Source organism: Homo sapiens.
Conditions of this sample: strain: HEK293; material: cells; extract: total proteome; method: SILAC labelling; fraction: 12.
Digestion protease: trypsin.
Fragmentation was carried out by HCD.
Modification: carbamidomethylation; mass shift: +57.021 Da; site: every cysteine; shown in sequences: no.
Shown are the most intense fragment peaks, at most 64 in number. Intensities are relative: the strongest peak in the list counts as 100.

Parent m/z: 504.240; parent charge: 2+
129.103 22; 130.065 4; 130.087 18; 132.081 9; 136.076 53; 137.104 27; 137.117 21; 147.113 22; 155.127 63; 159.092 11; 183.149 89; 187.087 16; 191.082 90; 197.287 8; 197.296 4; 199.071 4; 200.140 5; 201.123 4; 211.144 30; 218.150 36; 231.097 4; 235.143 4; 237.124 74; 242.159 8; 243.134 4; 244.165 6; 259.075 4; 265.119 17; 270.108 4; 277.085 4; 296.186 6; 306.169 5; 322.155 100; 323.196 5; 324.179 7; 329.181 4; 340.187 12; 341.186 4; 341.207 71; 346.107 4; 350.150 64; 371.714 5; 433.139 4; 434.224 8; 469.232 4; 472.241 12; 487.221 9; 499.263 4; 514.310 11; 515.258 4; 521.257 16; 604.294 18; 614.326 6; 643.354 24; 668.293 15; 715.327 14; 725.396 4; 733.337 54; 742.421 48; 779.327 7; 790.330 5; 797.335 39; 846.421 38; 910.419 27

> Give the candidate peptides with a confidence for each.
PLEM(ox)SSEAK - almost certain

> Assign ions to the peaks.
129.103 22 y1-H2O; 130.065 4 ?; 130.087 18 y1-NH3; 132.081 9 ?; 136.076 53 ?; 137.104 27 ?; 137.117 21 ?; 147.113 22 y1; 155.127 63 ?; 159.092 11 ?; 183.149 89 a2; 187.087 16 ?; 191.082 90 ?; 197.287 8 ?; 197.296 4 ?; 199.071 4 ?; 200.140 5 y2-H2O; 201.123 4 y2-NH3; 211.144 30 b2; 218.150 36 y2; 231.097 4 ?; 235.143 4 ?; 237.124 74 ?; 242.159 8 ?; 243.134 4 ?; 244.165 6 ?; 259.075 4 ?; 265.119 17 ?; 270.108 4 ?; 277.085 4 ?; 296.186 6 ?; 306.169 5 ?; 322.155 100 ?; 323.196 5 ?; 324.179 7 ?; 329.181 4 y3-H2O; 340.187 12 b3; 341.186 4 ?; 341.207 71 ?; 346.107 4 ?; 350.150 64 ?; 371.714 5 ?; 433.139 4 ?; 434.224 8 y4; 469.232 4 ?; 472.241 12 parent-CH4SO++; 487.221 9 b4; 499.263 4 ?; 514.310 11 ?; 515.258 4 ?; 521.257 16 y5; 604.294 18 y6-CH4SO; 614.326 6 ?; 643.354 24 ?; 668.293 15 y6; 715.327 14 ?; 725.396 4 ?; 733.337 54 y7-CH4SO; 742.421 48 ?; 779.327 7 y7-H2O; 790.330 5 b7; 797.335 39 y7; 846.421 38 y8-CH4SO; 910.419 27 y8

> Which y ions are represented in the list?
y1, y2, y4, y5, y6, y7 and y8.